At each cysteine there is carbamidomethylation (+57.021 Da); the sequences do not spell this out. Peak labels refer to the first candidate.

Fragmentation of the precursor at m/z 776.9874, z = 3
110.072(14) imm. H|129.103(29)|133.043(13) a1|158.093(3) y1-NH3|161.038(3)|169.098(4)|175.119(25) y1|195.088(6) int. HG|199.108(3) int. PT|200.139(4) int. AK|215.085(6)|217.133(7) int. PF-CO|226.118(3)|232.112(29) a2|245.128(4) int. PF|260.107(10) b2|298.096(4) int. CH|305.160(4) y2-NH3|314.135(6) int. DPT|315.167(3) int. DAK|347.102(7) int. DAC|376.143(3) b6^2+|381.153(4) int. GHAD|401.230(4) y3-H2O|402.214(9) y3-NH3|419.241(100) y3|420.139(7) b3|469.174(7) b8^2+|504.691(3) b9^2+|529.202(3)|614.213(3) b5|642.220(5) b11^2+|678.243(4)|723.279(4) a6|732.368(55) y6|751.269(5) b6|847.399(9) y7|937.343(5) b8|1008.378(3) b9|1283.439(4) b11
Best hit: CVCHGHADACDAKDPTDPFR
Est. probability: 0.99
Modified residues: only the fixed ones
Error: -2.9 ppm
Share of listed intensity explained: 88%
Protein match: Laminin subunit alpha-5 (LAMA5, O15230)
Precursor neutral mass: 2327.940 Da
Stretches of unproven order: C1-V2, H4-G5, A7-D8, C10-D11, A12-K13, P15-D17, P18-F19

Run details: Organism of origin: Homo sapiens. Protease used: trypsin. Fragment spectra were generated by HCD and measured on Q Exactive.